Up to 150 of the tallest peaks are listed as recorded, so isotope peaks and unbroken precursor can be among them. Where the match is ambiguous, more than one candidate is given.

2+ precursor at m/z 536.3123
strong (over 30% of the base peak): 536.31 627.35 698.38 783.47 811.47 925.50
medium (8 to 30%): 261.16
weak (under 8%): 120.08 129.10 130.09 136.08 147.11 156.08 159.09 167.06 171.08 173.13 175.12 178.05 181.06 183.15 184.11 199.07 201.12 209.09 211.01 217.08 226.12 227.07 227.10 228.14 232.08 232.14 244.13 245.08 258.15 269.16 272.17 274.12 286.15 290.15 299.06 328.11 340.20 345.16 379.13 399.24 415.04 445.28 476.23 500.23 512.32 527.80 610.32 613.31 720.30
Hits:
* RQ[Deamidated]IIDAINK, 98%
Chemical formula: C46H82N14O15; Monoisotopic mass: 1070.6084 Da; Matched intensity: 86%; Bonds covered: 7 of 8; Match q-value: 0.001; Protein: Collagen alpha-3(VI) chain (COL6A3, P12111); Protein's organism: Homo sapiens
Ion assignments: y1-H2O 129.10; y1-NH3 130.09; y1 147.11; int(IN) 228.14; y2-NH3 244.13; y2 261.16; b2 286.15; b3 399.24; y4 445.28; b4 512.32; p-NH3^2 527.80; p^2 536.31; b5-NH3 610.32; b5 627.35; b6 698.38; a7 783.47; b7 811.47; b8 925.50

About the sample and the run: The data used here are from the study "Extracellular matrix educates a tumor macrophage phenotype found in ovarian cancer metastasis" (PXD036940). Derived from Homo sapiens. Experimental condition: clinical group: ovarian cancer metastasis; extract: ECM enrichment, urea solubilization, trypsin digest. Proteins were cut into peptides with trypsin. Data were collected on Q Exactive.